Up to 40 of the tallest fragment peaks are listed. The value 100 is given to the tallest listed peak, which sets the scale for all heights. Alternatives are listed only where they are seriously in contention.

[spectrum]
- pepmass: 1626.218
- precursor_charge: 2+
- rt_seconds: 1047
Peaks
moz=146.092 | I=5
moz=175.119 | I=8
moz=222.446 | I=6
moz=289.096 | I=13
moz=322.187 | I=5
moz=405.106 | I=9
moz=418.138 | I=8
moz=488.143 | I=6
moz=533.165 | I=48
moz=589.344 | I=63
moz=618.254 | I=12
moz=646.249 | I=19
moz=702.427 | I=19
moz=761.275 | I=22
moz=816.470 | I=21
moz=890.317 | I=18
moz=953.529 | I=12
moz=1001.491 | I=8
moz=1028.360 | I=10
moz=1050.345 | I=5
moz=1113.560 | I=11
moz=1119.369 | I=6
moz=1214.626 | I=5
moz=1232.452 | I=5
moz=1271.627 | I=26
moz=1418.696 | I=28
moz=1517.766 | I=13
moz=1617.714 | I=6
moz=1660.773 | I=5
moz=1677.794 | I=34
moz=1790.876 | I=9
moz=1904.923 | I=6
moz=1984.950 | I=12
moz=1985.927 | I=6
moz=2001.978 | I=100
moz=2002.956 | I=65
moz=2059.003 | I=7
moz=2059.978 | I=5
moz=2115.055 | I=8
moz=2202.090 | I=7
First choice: [Carbamidomethyl]-AC[Carbamidomethyl]EDIDEC[Carbamidomethyl]SLPNIC[Carbamidomethyl]VFGTC[Carbamidomethyl]HNLPGLFR
Chance of being right: 90%
PTMs: carbamidomethylation on the N-terminus, carbamidomethylation on C2, carbamidomethylation on C8, carbamidomethylation on C14 and carbamidomethylation on C19 | Formula: C137H211N39O45S4 | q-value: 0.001 | From protein: Fibrillin-1 (FBN1, P35555) | Position in protein: 1443-1469
Identified fragments: y1 at 175.119; b2 at 289.096; y2 at 322.187; int C[Carbamidomethyl]ED at 405.106; b3 at 418.138; b4 at 533.165; y5 at 589.344; a5 at 618.254; b5 at 646.249; y6 at 702.427; b6 at 761.275; y7 at 816.470; b7 at 890.317; y8 at 953.529; y17(2+) at 1001.491; b8 at 1050.345; y9 at 1113.560; b9-H2O at 1119.369; b10-H2O at 1232.452; y11 at 1271.627; y12 at 1418.696; y13 at 1517.766; precursor-NH3(2+) at 1617.714; y14-NH3 at 1660.773; y14 at 1677.794; y15 at 1790.876; y16 at 1904.923; y17-NH3 at 1984.950; y17 at 2001.978; y18 at 2115.055; y19 at 2202.090

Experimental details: In terms of species, the sample is from Homo sapiens. The peptides result from digestion with trypsin. MS instrument: Q Exactive | fragmentation: HCD.